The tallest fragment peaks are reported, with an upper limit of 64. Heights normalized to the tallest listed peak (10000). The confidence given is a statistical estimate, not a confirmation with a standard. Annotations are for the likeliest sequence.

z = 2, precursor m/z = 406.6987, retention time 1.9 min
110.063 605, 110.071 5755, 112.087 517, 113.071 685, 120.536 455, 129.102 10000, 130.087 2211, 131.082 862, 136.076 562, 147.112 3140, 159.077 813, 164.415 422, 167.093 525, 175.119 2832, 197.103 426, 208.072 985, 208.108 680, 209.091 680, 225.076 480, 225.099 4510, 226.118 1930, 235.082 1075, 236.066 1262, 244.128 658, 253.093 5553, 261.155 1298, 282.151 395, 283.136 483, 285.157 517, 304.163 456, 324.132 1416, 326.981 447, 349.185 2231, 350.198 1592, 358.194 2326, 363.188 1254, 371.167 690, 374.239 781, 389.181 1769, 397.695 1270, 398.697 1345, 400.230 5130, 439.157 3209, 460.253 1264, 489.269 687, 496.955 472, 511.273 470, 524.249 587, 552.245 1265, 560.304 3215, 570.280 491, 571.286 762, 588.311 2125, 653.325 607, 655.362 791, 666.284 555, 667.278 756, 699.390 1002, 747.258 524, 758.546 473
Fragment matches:
- 110.071: immonium H
- 129.102: y1-H2O
- 130.087: y1-NH3
- 147.112: y1
- 225.099: a2
- 235.082: b2-H2O
- 253.093: b2
- 324.132: b3
- 374.239: y3
- 397.695: precursor-H2O^2
- 439.157: b4
- 489.269: y4
- 560.304: y5
- 666.284: b6
Likeliest peptide: HDADVQK [80%]

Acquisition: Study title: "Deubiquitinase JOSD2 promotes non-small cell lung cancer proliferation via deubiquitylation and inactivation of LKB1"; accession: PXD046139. Organism of origin: Homo sapiens. Sample details: material: cell lysate affinity pull-down. Protease: trypsin. Acquisition: HCD on Q Exactive Plus.